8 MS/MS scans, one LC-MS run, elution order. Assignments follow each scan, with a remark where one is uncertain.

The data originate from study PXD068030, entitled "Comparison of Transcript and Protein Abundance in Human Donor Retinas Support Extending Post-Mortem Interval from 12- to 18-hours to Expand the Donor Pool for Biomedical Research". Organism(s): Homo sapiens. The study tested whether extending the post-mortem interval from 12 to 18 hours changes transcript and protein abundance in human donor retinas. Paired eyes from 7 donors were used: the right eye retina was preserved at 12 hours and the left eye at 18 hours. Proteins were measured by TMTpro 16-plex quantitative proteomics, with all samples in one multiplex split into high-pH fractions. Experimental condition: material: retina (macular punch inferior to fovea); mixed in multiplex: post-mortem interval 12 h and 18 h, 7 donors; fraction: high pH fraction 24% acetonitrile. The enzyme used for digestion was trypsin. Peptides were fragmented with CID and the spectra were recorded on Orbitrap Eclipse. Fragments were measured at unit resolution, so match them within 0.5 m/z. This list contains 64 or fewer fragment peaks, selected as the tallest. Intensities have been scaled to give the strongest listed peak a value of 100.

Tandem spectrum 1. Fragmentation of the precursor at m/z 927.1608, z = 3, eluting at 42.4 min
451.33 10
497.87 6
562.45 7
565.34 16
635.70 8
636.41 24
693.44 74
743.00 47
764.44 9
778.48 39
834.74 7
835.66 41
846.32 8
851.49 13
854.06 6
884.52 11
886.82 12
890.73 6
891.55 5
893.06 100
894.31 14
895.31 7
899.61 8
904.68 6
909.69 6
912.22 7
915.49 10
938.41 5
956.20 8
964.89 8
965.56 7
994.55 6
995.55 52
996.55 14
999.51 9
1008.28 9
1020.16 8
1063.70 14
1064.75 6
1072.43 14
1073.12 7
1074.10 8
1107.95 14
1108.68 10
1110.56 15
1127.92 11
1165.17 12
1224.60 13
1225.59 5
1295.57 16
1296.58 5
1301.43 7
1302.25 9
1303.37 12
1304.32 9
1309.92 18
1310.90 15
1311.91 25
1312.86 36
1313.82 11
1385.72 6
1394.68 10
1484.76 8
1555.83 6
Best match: (+304.21)-K(+304.21)QEEFDVANN(+0.98)GSSQANK(+304.21)
How sure: 90%
Other possibilities: none
Assigned peaks: y1 at 451.33, b3^2+ at 497.87, b4^2+ at 562.45, y2 at 565.34, y3 at 636.41, b6^2+ at 693.44, b7^2+ at 743.00, y4 at 764.44, b8^2+ at 778.48, b9^2+ at 835.66, y5 at 851.49, b10^2+ at 893.06, y6 at 938.41, b12-18^2+ at 956.20, b12^2+ at 964.89, b3 at 994.55, y7 at 995.55, y7 isotope at 996.55, b13-18^2+ at 999.51, b14-18^2+ at 1063.70, b14^2+ at 1072.43, b15^2+ at 1107.95, y8 at 1110.56, b16^2+ at 1165.17, y9 at 1224.60, y9 isotope at 1225.59, y10 at 1295.57, y10 isotope at 1296.58, b6 at 1385.72, y11 at 1394.68, b7 at 1484.76, b8 at 1555.83

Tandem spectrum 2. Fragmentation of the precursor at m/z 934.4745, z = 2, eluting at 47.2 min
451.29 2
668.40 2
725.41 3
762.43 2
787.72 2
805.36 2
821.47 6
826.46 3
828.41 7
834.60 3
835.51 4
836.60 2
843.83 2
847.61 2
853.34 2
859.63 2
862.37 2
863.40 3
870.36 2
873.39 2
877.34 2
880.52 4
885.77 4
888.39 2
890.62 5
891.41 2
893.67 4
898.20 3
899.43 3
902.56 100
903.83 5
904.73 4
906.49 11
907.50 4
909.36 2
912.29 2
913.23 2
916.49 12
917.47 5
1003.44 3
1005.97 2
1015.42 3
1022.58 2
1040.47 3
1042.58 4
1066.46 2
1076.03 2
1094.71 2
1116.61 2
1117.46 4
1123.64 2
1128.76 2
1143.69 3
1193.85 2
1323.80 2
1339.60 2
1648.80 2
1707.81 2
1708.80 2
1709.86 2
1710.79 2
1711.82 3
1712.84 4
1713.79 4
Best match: (+304.21)-C(+57.02)M(+15.99)LTTIC(+57.02)C(+57.02)GK(+304.21)
How sure: 65%
Other possibilities: none
Assigned peaks: y1 at 451.29, y3 at 668.40, b3 at 725.41, b4 at 826.46, y4 at 828.41, b6-18 at 1022.58, b6 at 1040.47, y6 at 1042.58, y7 at 1143.69

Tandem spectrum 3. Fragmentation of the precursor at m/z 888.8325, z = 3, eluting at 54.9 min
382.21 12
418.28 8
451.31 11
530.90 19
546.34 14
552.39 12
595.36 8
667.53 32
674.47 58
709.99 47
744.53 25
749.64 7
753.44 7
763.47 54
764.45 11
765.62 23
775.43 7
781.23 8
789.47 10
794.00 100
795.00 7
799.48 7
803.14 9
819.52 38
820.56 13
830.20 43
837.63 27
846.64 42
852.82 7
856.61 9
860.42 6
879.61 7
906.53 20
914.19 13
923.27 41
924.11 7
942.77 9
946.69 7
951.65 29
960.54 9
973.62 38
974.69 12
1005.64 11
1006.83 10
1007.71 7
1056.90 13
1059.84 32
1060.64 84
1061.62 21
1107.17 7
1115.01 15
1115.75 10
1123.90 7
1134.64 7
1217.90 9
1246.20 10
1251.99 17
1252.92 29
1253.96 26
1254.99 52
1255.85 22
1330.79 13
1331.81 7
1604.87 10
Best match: (+304.21)-TPN(+0.98)RSVSSNVASVSPIPAGSK(+304.21)
How sure: 40%
Other possibilities: (+304.21)-TPNR(+0.98)SVSSNVASVSPIPAGSK(+304.21) (40%); (+304.21)-TPNRSVSSN(+0.98)VASVSPIPAGSK(+304.21) (10%)
The fragments leave the site open.
Assigned peaks for the first candidate: y5^2+ at 382.21, y1 at 451.31, y8^2+ at 530.90, y3 at 595.36, b10^2+ at 674.47, b11^2+ at 709.99, b12-18^2+ at 744.53, b12^2+ at 753.44, y5 at 763.47, y5 isotope at 764.45, b13-18^2+ at 794.00, b13^2+ at 803.14, b14-18^2+ at 837.63, b14^2+ at 846.64, y15^2+ at 852.82, b16^2+ at 951.65, b6 at 960.54, y7 at 973.62, y7 isotope at 974.69, y8 at 1060.64, y8 isotope at 1061.62, b8 at 1134.64, b13 at 1604.87

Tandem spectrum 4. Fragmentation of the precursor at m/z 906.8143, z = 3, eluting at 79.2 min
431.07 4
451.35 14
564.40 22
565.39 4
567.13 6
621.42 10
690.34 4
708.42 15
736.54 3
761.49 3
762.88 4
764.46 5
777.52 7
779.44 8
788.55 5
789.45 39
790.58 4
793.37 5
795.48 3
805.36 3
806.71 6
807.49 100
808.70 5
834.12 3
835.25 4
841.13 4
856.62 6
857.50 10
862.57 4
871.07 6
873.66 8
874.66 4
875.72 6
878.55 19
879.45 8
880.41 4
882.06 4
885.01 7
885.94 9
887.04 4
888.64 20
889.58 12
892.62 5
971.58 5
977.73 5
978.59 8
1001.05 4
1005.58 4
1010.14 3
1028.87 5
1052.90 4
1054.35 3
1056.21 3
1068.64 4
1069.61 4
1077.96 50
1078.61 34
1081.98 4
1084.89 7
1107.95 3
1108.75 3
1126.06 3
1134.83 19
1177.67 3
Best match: (+304.21)-C(+57.02)ISVDVSQDYNQVENVIK(+304.21)
How sure: 90%
Other possibilities: none
Assigned peaks: y1 at 451.35, y2 at 564.40, y2 isotope at 565.39, b4 at 764.46, y4 at 777.52, b11^2+ at 793.37, b12^2+ at 857.50, y12^2+ at 871.07, y5-18 at 888.64, b6 at 978.59, y6 at 1005.58, b16^2+ at 1077.96, b17^2+ at 1134.83

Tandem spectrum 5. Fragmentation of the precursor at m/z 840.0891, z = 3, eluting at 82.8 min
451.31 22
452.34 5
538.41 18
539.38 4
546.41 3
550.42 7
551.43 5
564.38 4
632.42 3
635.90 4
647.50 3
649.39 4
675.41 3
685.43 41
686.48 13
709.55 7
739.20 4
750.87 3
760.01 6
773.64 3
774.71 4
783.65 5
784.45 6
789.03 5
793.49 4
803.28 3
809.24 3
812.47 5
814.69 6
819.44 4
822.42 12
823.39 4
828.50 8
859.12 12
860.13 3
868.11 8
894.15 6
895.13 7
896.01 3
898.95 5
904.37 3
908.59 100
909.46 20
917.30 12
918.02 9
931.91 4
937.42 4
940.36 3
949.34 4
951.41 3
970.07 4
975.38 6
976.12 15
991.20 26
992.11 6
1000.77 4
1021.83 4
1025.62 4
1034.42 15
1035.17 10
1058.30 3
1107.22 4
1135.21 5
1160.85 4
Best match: (+304.21)-SDTTMTAEEFTDTVFSK(+304.21)
How sure: 99%
Other possibilities: none
Assigned peaks: y1 at 451.31, y1 isotope at 452.34, y2 at 538.41, y2 isotope at 539.38, y3 at 685.43, y3 isotope at 686.48, y4 at 784.45, b5-18 at 822.42, b5-18 isotope at 823.39, b13-18^2+ at 859.12, b13^2+ at 868.11, b14-18^2+ at 908.59, b14^2+ at 917.30, b15^2+ at 991.20, b16^2+ at 1034.42

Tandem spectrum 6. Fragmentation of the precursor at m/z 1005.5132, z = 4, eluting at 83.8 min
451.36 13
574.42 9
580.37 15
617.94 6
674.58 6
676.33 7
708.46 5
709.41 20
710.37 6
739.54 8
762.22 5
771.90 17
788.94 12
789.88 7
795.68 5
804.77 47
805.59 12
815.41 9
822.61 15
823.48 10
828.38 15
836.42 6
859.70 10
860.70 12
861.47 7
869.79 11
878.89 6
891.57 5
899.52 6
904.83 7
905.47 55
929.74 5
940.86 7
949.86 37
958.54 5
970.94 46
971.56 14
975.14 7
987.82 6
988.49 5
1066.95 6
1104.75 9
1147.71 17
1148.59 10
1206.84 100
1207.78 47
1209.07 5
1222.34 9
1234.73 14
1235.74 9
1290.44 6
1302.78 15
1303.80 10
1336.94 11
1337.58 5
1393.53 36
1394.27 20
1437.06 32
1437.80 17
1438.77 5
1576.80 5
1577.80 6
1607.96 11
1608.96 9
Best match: (+304.21)-DIYYNN(+0.98)MEEVC(+57.02)GGEK(+304.21)PYLSPDILEEK(+304.21)
How sure: 40%
Other possibilities: (+304.21)-DIYYN(+0.98)NMEEVC(+57.02)GGEK(+304.21)PYLSPDILEEK(+304.21) (35%)
The fragments leave the site open.
Assigned peaks for the first candidate: y1 at 451.36, y7^2+ at 574.42, y2 at 580.37, y8^2+ at 617.94, y9^2+ at 674.58, y3 at 709.41, y3 isotope at 710.37, b10^2+ at 788.94, y11^2+ at 804.77, y16^3+ at 815.41, y4 at 822.61, y4 isotope at 823.48, y14-18^2+ at 1104.75, y7 at 1147.71, y7 isotope at 1148.59, b15^2+ at 1206.84, y16^2+ at 1222.34, y8 at 1234.73, y8 isotope at 1235.74, b18^2+ at 1393.53, b19^2+ at 1437.06, b10 at 1576.80, b10 isotope at 1577.80, y11 at 1607.96, y11 isotope at 1608.96

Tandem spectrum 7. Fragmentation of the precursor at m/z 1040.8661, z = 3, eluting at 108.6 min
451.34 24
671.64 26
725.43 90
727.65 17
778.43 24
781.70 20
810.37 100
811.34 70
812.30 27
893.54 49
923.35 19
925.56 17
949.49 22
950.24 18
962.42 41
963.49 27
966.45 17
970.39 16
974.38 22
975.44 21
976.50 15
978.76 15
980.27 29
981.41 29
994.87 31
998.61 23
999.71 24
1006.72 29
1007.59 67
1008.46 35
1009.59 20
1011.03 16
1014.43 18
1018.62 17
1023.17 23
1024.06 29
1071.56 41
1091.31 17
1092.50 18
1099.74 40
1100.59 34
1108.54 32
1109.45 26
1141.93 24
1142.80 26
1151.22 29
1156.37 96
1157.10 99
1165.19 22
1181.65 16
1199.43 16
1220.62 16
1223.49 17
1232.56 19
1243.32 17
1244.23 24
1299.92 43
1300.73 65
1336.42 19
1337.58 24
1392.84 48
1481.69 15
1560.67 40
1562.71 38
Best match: (+304.21)-AELQTDIHELTNDLDGAGIPFLDYR
How sure: 90%
Other possibilities: none
Assigned peaks: b9^2+ at 671.64, b11^2+ at 778.43, y6 at 810.37, y7 at 923.35, b14^2+ at 949.49, b6 at 962.42, b6 isotope at 963.49, y8 at 980.27, b18^2+ at 1099.74, y10 at 1108.54, y10 isotope at 1109.45, b19^2+ at 1156.37, y11 at 1223.49

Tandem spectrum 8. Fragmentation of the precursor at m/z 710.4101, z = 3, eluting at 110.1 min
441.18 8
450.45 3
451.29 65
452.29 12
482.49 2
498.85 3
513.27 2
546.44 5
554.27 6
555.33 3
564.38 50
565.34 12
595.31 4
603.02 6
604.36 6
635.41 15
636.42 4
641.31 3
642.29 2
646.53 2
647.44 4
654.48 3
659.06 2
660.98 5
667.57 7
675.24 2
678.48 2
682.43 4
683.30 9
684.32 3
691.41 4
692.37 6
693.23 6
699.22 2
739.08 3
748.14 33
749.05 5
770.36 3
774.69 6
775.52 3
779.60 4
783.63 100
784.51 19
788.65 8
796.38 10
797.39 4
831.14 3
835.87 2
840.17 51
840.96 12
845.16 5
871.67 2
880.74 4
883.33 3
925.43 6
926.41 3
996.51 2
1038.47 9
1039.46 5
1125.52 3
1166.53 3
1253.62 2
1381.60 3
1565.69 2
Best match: unassigned